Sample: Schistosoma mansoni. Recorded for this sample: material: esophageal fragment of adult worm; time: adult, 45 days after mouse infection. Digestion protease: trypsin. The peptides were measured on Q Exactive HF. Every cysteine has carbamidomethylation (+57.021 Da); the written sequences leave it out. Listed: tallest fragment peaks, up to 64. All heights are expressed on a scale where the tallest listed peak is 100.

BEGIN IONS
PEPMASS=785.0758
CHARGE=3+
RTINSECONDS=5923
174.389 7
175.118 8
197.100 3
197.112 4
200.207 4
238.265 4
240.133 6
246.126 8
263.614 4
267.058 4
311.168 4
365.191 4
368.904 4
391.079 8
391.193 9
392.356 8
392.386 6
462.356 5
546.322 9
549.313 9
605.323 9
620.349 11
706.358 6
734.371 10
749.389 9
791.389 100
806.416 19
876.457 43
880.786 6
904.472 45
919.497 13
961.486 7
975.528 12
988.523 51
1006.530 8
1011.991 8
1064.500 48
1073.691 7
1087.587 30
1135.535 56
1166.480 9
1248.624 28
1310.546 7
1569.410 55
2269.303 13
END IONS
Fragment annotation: 175.12 (y1 +R), 391.19 (y3 +SE), 605.32 (y5 +TL), 734.37 (y6 +E), 791.39 (y7 +G), 904.47 (y8 +I), 1064.50 (y9 +C), 1135.54 (y10 +A), 1248.62 (y11 +I), 365.19 (b3 +VQH), 549.31 (b5 +AL), 620.35 (b6 +A), 749.39 (b7 +E), 806.42 (b8 +G), 919.50 (b9 +L), 1006.53 (b10 +S), 988.52 (b10-H2O), 1087.59 (b11-H2O)
Putative IDs: {"VQHALAEGLSVIACIGETLSER": 0.99}
Mods: only the fixed ones
Chemical formula: C100H169N29O34S
Calculated mass: 2352.2107 Da
Precursor mass error: -2.2 ppm
Explained intensity: 64%
Bonds covered: 16 of 21
Order not shown by the fragments: V1-H3, A4-L5, T18-L19, S20-E21